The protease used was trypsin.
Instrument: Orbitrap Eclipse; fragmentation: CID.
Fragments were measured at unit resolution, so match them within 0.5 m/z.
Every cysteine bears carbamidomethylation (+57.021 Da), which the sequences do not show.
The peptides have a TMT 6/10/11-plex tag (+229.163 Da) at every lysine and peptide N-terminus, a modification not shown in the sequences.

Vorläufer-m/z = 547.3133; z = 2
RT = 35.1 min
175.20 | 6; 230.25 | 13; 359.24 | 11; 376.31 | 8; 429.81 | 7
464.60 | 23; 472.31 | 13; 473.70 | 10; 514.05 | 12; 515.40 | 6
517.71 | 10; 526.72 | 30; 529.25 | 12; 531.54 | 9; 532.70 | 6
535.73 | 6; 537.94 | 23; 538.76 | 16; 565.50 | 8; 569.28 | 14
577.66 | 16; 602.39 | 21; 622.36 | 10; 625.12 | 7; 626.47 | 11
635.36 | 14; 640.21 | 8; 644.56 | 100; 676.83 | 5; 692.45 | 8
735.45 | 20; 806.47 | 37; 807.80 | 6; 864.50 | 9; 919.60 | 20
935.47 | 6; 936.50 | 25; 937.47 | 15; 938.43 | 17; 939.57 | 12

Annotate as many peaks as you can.
mz,ion
175.20,y1
230.25,y4++
622.36,y5
735.45,y6
359.24,b1
472.31,b2
635.36,b3
692.45,b4
806.47,b5
919.60,b6

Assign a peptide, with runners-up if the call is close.
1) ELYGNIR, 0.99

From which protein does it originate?
E3 ubiquitin-protein ligase UHRF1 (Uhrf1, Q8VDF2), residues 250 to 256.

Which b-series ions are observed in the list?
b1, b2, b3, b4, b5 and b6.